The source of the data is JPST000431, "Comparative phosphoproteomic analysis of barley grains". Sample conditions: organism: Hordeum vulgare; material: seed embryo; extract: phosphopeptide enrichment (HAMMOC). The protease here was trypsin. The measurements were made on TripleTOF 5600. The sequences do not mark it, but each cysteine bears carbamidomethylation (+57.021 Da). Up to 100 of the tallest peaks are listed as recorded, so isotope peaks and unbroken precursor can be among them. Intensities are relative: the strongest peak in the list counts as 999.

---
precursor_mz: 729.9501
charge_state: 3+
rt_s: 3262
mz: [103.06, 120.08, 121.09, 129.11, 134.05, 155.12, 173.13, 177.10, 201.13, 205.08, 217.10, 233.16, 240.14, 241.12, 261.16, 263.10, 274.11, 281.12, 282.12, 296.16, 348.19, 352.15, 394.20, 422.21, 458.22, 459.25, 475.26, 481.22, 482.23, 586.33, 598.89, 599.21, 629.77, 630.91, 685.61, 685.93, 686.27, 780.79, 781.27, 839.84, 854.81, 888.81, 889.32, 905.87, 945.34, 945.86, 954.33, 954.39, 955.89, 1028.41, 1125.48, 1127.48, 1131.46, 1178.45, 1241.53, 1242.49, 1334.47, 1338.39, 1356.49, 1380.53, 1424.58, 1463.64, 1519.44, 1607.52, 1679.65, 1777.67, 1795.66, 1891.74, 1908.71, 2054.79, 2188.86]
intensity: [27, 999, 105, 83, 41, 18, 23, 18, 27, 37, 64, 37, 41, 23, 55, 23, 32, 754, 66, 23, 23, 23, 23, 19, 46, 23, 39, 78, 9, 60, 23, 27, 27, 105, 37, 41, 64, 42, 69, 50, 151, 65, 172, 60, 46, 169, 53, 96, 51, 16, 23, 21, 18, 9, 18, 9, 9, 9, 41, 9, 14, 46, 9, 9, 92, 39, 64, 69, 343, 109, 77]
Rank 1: KEEAKEES(+79.97)DDDM(+15.99)GFSLFD
Estimated probability: 90%
Close rivals: n/a
PTMs: phosphorylation on S8 and oxidation on M12; Molecular formula: C88H131N20O41PS; Calculated monoisotopic mass: 2186.8239 Da; Backbone bonds with an ion: 8 of 17; Observed mass: 2186.828 Da
Assigned peaks:
- 120.08: Imm-F
- 121.09: Imm-F M+1
- 240.14: b2-H2O
- 241.12: b2-NH3
- 263.10: y2-H2O
- 281.12: y2
- 282.12: y2 M+1
- 394.20: y3
- 458.22: b4
- 481.22: y4
- 586.33: b5
- 629.77: b11-H3PO4++
- 780.79: b13++
- 888.81: b15-H2O++
- 889.32: b15-NH3++
- 945.86: b16-NH3++
- 1356.49: b11
- 2054.79: b17